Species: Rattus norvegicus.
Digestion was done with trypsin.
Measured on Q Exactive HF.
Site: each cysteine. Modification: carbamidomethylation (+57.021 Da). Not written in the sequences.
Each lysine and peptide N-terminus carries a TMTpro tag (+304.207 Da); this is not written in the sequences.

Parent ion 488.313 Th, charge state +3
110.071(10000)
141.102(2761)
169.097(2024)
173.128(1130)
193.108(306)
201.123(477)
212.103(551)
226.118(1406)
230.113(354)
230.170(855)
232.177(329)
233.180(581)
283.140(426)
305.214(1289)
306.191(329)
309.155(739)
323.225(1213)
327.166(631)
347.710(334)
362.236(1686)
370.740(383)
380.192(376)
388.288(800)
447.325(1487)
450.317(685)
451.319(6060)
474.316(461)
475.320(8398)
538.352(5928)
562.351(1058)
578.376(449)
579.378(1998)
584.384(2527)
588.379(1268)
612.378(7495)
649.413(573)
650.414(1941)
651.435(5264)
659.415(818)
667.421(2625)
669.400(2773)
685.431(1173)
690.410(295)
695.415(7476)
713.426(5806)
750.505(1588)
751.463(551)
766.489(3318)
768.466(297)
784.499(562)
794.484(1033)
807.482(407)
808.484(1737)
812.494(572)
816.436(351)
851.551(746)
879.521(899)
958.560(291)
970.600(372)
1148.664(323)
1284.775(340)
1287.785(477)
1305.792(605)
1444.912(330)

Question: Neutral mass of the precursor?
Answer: 1461.917 Da, i.e. (m/z − 1.00728) × 3.

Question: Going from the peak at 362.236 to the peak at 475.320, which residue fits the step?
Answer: The spacing comes out at 113.084. That corresponds to leucine or isoleucine (L/I), residue mass 113.084.

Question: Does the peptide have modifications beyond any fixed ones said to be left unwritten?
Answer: The answer is no.

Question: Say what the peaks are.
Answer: 451.319: y1 | 538.352: y2 | 651.435: y3 | 750.505: y4 | 851.551: y5 | 362.236: b1 | 475.320: b2 | 612.378: b3 | 713.426: b4 | 812.494: b5 | 970.600: y6-H2O | 695.415: b4-H2O | 794.484: b5-H2O | 447.325: a2 | 584.384: a3 | 685.431: a4 | 784.499: a5 | 173.128: int(TV-CO) | 201.123: int(TV) | 110.071: H immonium | 305.214: cleaved tag

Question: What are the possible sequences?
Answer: GLHTVLSK (0.99)

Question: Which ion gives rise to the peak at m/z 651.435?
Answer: For m/z 651.435, the assignment is y3: the last 3 residues (LSK), charge 1+.

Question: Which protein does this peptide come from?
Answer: Mid1-interacting protein 1 (Mid1ip1, Q6P7D5), residues 153 to 160.